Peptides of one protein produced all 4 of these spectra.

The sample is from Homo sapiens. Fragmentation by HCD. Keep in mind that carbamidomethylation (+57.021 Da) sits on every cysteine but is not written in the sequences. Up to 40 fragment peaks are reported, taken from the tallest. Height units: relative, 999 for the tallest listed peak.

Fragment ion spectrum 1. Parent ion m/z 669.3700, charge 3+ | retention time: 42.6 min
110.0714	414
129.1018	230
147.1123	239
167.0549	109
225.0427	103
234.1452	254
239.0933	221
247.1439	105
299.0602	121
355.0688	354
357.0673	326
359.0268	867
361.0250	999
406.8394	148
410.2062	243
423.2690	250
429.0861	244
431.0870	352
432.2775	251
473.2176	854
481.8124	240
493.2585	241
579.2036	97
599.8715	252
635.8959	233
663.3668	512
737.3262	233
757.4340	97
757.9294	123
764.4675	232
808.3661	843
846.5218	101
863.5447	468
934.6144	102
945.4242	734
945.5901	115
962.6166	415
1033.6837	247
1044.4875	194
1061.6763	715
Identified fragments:
110.0714: immonium H
129.1018: y1-H2O
147.1123: y1
234.1452: y2
423.2690: b8-H2O^2
432.2775: b8^2
473.2176: y9^2
481.8124: b9^2
493.2585: y5
599.8715: b11^2
663.3668: precursor-H2O^3
737.3262: y7
757.4340: b14^2
757.9294: b14^2+i
764.4675: b7
808.3661: y8
846.5218: b8-NH3
863.5447: b8
934.6144: a9
945.4242: y9
945.5901: b9-NH3
962.6166: b9
1033.6837: a10
1044.4875: y10
1061.6763: b10
Suggested sequence: QVLRPGLVVVHAEDGTTSK
How sure: very high

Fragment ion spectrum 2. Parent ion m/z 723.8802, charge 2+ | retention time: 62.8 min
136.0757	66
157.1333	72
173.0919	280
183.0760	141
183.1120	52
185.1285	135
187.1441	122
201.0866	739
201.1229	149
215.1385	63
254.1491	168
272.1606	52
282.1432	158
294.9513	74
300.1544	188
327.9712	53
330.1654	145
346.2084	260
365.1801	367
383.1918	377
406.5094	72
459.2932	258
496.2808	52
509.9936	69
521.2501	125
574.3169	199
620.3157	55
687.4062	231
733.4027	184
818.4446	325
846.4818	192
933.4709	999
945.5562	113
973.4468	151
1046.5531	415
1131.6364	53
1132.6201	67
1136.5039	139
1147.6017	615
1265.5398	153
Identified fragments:
173.0919: a2
183.0760: b2-H2O
187.1441: int. TL-CO
201.0866: b2
201.1229: y2-NH3
215.1385: int. TL
272.1606: a3
282.1432: b3-H2O
300.1544: b3
330.1654: int. TLD
346.2084: y4
383.1918: b4-H2O
459.2932: y5
496.2808: b5-H2O
574.3169: y6
687.4062: y7
818.4446: y8
933.4709: y9
1046.5531: y10
1147.6017: y11
Suggested sequence: EAVTLDMLDLGAAK
How sure: very high

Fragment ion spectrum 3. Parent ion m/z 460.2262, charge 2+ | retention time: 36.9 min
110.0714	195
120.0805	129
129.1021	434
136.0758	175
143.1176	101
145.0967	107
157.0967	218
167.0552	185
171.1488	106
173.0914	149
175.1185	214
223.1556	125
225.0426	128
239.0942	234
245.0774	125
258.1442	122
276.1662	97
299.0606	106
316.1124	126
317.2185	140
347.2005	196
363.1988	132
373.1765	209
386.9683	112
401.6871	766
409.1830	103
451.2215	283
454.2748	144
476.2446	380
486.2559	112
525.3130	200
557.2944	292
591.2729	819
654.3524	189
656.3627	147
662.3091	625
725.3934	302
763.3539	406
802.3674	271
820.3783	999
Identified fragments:
129.1021: a2
145.0967: int. TA-CO
157.0967: b2
173.0914: int. TA
175.1185: y1
245.0774: int. DE
258.1442: b3
276.1662: y2
316.1124: int. ADE
347.2005: y3
373.1765: y7-H2O^2
401.6871: y8-H2O^2
451.2215: precursor-H2O^2
476.2446: y4
591.2729: y5
662.3091: y6
763.3539: y7
802.3674: y8-H2O
820.3783: y8
Suggested sequence: VGTADEATR
How sure: very high

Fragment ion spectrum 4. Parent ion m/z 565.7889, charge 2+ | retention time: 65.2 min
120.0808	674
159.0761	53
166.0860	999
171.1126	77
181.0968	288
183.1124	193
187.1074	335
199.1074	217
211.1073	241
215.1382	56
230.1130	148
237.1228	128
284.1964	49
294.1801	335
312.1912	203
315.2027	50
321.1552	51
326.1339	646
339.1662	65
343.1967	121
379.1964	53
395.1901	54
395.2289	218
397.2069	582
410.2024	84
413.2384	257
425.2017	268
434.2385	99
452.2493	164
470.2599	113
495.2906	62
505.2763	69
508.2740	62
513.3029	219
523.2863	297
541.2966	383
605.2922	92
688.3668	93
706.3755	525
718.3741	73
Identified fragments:
120.0808: immonium F
159.0761: int. TG
166.0860: y1
171.1126: int. PT-CO
181.0968: int. PT-H2O
183.1124: a2
199.1074: int. PT
211.1073: b2
215.1382: int. TL
230.1130: int. TGA
237.1228: y2
294.1801: int. PTL-H2O
312.1912: int. PTL
326.1339: b3
343.1967: int. LTGA
395.1901: y4
397.2069: a4
413.2384: int. PTLT
425.2017: b4
470.2599: int. PTLTG
508.2740: y5
541.2966: int. PTLTGA
605.2922: b6-H2O
688.3668: y7-H2O
706.3755: y7
718.3741: b7-H2O
Suggested sequence: (pyro)-QVDVPTLTGAF
How sure: very high

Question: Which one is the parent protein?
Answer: ATP synthase F(1) complex subunit delta, mitochondrial (ATP5F1D, P30049).

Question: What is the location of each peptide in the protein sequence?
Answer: QVDVPTLTGAF (57-67), QVLRPGLVVVHAEDGTTSK (78-96), EAVTLDMLDLGAAK (118-131), VGTADEATR (142-150).

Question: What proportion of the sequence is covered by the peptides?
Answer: Sequence coverage: 53/168 residues, 32%.